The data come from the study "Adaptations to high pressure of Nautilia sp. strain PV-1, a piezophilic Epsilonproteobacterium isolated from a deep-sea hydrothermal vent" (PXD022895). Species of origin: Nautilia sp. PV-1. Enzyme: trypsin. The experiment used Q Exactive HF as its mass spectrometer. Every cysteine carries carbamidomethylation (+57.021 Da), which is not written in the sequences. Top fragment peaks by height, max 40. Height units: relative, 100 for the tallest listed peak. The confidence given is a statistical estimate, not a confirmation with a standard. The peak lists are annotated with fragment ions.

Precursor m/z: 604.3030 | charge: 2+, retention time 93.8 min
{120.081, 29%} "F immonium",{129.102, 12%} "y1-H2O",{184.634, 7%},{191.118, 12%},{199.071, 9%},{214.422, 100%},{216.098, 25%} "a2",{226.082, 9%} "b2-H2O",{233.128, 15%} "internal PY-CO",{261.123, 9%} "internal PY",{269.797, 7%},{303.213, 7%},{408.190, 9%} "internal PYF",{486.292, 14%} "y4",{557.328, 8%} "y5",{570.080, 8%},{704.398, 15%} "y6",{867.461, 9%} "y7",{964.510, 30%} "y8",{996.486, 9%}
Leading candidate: NEPYFAPEIK
Match confidence: 0.99
Alternative assignments: none in contention
Chemical formula: C57H82N12O17
Share of listed intensity explained: 54%
Bonds covered: 5 of 9
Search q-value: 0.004
Order not fixed by the main ion series: N1-E2, P7-K10